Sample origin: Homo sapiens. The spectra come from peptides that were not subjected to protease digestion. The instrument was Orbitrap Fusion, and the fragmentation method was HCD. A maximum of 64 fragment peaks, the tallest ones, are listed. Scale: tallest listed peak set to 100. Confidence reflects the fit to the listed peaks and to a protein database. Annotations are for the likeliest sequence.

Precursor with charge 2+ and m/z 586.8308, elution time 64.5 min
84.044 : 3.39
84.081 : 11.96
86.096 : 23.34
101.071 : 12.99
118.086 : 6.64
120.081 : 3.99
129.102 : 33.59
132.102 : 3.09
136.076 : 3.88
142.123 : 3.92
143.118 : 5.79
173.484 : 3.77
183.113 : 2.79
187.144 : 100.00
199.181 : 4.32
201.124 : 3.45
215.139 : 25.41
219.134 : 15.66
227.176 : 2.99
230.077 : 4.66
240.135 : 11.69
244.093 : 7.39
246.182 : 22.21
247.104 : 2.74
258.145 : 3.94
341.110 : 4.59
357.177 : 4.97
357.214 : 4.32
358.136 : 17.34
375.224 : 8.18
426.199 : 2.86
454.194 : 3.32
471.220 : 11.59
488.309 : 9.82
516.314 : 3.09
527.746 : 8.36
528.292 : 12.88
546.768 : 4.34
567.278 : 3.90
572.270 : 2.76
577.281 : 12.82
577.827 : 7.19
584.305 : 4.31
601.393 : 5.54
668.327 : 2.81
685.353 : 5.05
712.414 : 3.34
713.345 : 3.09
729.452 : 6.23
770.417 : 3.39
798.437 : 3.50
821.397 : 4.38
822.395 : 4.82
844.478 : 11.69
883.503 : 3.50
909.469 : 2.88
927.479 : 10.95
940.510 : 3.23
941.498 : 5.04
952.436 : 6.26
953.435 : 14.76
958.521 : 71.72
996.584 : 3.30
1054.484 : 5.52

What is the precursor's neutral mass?
The neutral mass is 1171.647 Da, from (m/z − 1.00728) × 2.

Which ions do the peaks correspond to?
E-H2O immonium 84.044 | K-NH3 immonium 84.081 | L/I immonium 86.096 | Q immonium 101.071 | y1 118.086 | a2 187.144 | int(LL-CO) 199.181 | b2 215.139 | int(LL) 227.176 | int(ND) 230.077 | int(EK-H2O) 240.135 | int(DQ) 244.093 | y2 246.182 | int(EK) 258.145 | int(DQL) 357.177 | y3-H2O 357.214 | int(NDQ) 358.136 | y3 375.224 | b4-H2O 426.199 | int(LNDQ) 471.220 | y4 488.309 | b9++ 528.292 | b5 572.270 | p-H2O++ 577.827 | y5 601.393 | b6-NH3 668.327 | b6 685.353 | y6 729.452 | b7 798.437 | y7 844.478 | b8-H2O 909.469 | b8 927.479 | y8-H2O 940.510 | y8-NH3 941.498 | y8 958.521

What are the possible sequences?
TLNDQLLEKV
Conf.: 99%

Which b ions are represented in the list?
b2, b5, b6, b7, b8 and b9.

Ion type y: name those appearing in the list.
y1, y2, y3, y4, y5, y6, y7 and y8.

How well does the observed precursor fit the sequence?
Calc. m/z 586.8297, error +1.9 ppm.

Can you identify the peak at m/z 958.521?
The ion at m/z 958.521 is y8, corresponding to the last 8 residues (NDQLLEKV), charge 1+.